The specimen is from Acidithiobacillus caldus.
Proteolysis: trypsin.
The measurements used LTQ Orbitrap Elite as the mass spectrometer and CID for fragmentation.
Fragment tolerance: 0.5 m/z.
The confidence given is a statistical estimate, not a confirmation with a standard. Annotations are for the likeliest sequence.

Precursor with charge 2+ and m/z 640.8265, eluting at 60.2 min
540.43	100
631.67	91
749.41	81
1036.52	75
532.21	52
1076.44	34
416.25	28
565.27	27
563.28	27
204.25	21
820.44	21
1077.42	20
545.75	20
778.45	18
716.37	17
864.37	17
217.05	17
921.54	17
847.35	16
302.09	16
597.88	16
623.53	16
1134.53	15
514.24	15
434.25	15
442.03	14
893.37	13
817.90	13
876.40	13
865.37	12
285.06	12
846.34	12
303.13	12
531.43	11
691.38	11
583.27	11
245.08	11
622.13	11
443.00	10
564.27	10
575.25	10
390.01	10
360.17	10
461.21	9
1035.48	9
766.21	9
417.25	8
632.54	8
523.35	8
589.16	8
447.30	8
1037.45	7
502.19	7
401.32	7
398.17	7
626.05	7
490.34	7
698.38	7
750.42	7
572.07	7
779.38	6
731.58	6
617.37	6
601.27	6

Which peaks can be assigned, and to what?
  434.25 y4
  565.27 y5
  749.41 y7
  820.44 y8
  921.54 y9
  1036.52 y10
  245.08 b2
  360.17 b3
  461.21 b4
  532.21 b5
  716.37 b7
  847.35 b8
  1035.48 b10
  1134.53 b11
  416.25 y4-H2O
  514.24 b5-H2O
  698.38 b7-H2O
  217.05 a2
  617.37 a6
  631.67 prec-H2O²⁺
  750.42 y7 13C
  1037.45 y10 13C

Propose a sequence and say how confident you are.
MIDTALAMMGVK, 99%

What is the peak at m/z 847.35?
Assignment for m/z 847.35: b8, i.e. the first 8 residues (MIDTALAM), charge 1+.

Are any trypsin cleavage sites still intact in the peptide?
Count: 0.

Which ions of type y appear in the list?
y4, y5, y7, y8, y9 and y10.